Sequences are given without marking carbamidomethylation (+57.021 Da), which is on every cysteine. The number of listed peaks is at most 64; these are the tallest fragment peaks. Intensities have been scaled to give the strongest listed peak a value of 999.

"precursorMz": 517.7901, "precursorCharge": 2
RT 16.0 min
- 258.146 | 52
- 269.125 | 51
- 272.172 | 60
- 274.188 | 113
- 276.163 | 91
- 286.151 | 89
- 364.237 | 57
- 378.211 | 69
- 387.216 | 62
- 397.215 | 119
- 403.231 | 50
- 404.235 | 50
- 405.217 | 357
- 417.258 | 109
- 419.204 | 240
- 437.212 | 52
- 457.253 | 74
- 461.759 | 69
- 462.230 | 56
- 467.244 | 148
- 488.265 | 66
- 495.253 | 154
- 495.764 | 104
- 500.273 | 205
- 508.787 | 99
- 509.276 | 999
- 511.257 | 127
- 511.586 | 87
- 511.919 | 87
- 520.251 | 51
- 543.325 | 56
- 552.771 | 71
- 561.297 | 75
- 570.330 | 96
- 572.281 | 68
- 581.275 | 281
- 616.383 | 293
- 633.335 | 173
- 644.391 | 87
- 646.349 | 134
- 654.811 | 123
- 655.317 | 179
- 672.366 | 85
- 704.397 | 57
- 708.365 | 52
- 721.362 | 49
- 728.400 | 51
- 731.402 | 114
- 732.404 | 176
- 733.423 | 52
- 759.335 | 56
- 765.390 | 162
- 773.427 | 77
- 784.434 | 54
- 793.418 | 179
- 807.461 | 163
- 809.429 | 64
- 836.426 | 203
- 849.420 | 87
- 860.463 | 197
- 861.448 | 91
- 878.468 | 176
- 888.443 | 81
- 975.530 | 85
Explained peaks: 509.276 is p-NH3^2+; 616.383 is y5; 419.204 is b3; 860.463 is b7; 732.404 is b6; 878.468 is y7; 633.335 is b5; 731.402 is y6; 508.787 is p-H2O^2+; 861.448 is y7-NH3; 286.151 is y2-NH3; 520.251 is b4
Peptide candidates:
1. RFDTLVQR (prob. 0.99)
Explained intensity: 34% | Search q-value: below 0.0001 | Protein's organism: Myxococcus xanthus | Neutral mass: 1033.566 Da

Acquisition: The origin of the sample is Myxococcus xanthus DK 1622. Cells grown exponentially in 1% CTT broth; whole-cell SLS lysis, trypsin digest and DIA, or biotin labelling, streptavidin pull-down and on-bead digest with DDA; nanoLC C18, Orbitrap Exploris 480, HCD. Sample conditions: strain: DK1622 background; material: cells. Proteins were proteolysed with trypsin. Fragmentation: HCD; instrument: Orbitrap Exploris 480.